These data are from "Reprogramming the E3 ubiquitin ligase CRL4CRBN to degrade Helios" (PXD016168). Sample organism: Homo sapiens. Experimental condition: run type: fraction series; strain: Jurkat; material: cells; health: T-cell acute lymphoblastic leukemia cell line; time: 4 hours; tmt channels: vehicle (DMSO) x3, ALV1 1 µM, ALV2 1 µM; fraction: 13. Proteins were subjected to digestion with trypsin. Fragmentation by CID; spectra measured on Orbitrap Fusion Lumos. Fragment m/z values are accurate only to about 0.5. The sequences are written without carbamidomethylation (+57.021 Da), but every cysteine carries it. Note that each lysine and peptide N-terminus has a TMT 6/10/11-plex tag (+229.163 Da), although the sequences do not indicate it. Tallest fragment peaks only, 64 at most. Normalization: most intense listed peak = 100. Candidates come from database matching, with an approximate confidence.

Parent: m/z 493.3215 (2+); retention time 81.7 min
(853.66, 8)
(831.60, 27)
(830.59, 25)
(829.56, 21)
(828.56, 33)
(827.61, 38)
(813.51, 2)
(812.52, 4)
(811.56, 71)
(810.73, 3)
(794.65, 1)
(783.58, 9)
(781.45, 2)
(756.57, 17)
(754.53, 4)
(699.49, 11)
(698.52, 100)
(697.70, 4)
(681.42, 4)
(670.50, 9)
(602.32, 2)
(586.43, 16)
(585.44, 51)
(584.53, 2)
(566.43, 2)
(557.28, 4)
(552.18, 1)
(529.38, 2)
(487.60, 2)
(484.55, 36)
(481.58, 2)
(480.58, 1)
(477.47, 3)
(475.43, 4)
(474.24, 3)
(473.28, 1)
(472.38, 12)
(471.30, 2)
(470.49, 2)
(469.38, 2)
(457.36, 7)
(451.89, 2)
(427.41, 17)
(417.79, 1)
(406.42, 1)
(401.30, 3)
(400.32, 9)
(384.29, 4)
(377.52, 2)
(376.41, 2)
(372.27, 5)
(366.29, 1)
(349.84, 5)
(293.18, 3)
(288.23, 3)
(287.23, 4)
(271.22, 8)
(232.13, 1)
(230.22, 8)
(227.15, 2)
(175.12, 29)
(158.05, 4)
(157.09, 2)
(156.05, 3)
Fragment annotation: y1-17 158.05; y1 175.12; y2-17 271.22; b1 287.23; y2 288.23; a2 372.27; y3-17 384.29; b2 400.32; y3 401.30; b3 457.36; precursor-18^2+ 484.55; y4 529.38; b4 585.44; y5 586.43; a5 670.50; b5-17 681.42; b5 698.52; y6 699.49; a6 783.58; b6 811.56; b6 M+1 812.52
Peptide matches: {"GLGQLIR": 0.99}
Mods: only the fixed ones | Elemental formula: C41[13C]4H81N12[15N]O11 | Calculated monoisotopic mass: 984.6283 Da | Precursor mass error: +0.1 ppm | Bond coverage: 6 of 6 | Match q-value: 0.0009 | Protein: Telomere-associated protein RIF1 (RIF1, Q5UIP0) | Organism: Homo sapiens